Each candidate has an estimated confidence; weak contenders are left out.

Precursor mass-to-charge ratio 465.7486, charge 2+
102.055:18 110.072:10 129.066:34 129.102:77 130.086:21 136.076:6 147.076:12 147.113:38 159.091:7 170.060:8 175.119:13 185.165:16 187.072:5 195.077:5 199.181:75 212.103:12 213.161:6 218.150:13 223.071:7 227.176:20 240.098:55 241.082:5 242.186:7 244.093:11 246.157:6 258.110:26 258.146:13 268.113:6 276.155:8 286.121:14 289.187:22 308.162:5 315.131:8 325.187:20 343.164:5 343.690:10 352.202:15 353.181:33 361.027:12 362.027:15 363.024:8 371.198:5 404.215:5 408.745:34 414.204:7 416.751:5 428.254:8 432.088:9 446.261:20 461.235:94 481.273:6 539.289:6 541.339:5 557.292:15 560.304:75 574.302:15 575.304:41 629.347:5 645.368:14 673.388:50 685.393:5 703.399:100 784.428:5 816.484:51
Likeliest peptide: EQIVGDAAK
Est. probability: 99%
Competing matches: none close
Modified residues: none
Chemical formula: C39H67N11O15
Calculated mass: 929.4818 Da
Precursor error: +0.9 ppm
Cleavages seen: 7 of 8
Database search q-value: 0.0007
Protein: DNA-directed RNA polymerase subunit beta' (rpoC, Q2SU20)
Species: Burkholderia thailandensis
Observed mass: 929.483 Da
Residues the ladder does not order: E1-Q2
Identified fragments:
102.06: a1
129.10: y1-H2O
130.09: y1-NH3
147.11: y1
218.15: y2
240.10: b2-H2O
241.08: b2-NH3
244.09: internal GDA
258.11: b2
289.19: y3
315.13: internal GDAA
343.16: internal VGDA
353.18: b3-H2O
404.22: y4
461.24: y5
560.30: y6
673.39: y7
784.43: y8-NH3

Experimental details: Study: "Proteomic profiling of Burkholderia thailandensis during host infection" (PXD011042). Species in the dataset: Homo sapiens and Burkholderia thailandensis. Proteins were digested with trypsin. The instrument used was Q Exactive.